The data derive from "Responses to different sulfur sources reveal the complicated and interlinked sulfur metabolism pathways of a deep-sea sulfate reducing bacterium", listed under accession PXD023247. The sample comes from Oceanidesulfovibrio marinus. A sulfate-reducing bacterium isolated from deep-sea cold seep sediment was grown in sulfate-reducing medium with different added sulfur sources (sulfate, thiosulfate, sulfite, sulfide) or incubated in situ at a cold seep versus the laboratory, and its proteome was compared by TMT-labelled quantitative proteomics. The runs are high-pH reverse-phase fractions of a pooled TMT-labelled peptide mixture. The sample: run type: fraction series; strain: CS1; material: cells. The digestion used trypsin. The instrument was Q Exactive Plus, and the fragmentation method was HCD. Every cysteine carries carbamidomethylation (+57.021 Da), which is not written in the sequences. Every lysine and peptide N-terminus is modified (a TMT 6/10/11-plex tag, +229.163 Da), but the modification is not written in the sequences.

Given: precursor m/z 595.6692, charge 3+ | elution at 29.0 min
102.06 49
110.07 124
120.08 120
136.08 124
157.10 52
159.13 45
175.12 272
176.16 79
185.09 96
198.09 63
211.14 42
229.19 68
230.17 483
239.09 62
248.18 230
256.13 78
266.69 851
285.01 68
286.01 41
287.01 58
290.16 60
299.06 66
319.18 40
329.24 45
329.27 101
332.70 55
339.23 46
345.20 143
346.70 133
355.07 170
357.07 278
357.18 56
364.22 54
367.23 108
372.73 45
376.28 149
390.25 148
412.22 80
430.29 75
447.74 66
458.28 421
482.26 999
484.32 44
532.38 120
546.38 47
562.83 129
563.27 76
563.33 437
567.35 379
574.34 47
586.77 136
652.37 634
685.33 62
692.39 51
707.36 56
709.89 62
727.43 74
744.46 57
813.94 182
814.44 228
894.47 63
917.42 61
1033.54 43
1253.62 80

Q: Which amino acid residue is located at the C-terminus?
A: Arginine, written R.

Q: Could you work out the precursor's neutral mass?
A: The neutral mass is 1783.986 Da, from (m/z − 1.00728) × 3.

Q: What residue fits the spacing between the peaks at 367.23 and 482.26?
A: Delta = 115.03; match: aspartate (D) (residue mass 115.03).

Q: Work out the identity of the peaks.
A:
* 110.07 = Imm-H
* 120.08 = Imm-F
* 175.12 = y(1)
* 211.14 = int(PL)
* 230.17 = tag ion
* 266.69 = y(2)^2
* 290.16 = b(3)^2
* 339.23 = a(1)
* 346.70 = b(4)^2
* 364.22 = y(4)-17^2
* 367.23 = b(1)
* 372.73 = y(4)^2
* 412.22 = b(5)^2
* 447.74 = b(6)^2
* 482.26 = b(2)
* 532.38 = y(2)
* 652.37 = y(9)^2
* 692.39 = b(4)
* 709.89 = y(10)^2
* 727.43 = y(4)-17
* 744.46 = y(4)
* 894.47 = b(6)
* 1253.62 = b(9)

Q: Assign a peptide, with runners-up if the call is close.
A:
1. HDPLMAFPDKR | 0.99